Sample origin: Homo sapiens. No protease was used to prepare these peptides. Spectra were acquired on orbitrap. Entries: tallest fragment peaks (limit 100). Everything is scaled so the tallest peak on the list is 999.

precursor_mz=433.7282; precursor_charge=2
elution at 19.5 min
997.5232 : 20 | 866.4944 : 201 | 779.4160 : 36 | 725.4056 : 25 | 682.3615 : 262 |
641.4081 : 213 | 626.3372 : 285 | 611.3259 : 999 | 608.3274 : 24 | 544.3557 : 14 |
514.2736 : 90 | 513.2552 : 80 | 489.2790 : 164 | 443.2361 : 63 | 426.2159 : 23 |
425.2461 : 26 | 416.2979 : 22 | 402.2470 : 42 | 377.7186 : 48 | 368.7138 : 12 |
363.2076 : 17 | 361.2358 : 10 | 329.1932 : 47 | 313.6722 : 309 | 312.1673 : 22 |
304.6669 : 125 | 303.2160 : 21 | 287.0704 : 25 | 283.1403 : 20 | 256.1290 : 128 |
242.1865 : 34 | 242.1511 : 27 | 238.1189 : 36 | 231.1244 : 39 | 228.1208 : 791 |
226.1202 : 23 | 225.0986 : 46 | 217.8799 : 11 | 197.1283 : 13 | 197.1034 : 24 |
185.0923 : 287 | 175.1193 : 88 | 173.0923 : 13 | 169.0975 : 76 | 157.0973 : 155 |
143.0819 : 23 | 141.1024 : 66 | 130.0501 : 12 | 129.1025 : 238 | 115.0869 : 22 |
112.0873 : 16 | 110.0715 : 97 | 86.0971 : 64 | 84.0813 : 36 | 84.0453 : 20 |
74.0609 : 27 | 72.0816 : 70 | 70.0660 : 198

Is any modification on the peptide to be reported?
No, there is none to report.

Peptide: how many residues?
Length: 9 residues.

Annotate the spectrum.
70.07 imm P, 112.09 imm R-NH3, 141.10 internal PA-CO, 157.10 a2, 169.10 internal PA, 175.12 y1, 185.09 b2, 238.12 b3-H2O, 256.13 b3, 283.14 internal PAN, 312.17 y3-NH3, 329.19 y3, 443.24 y4, 514.27 y5, 611.33 y6, 682.36 y7, 779.42 y8

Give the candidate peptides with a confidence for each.
1) SPAPANPGR	0.99

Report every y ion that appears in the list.
y1, y3, y4, y5, y6, y7 and y8.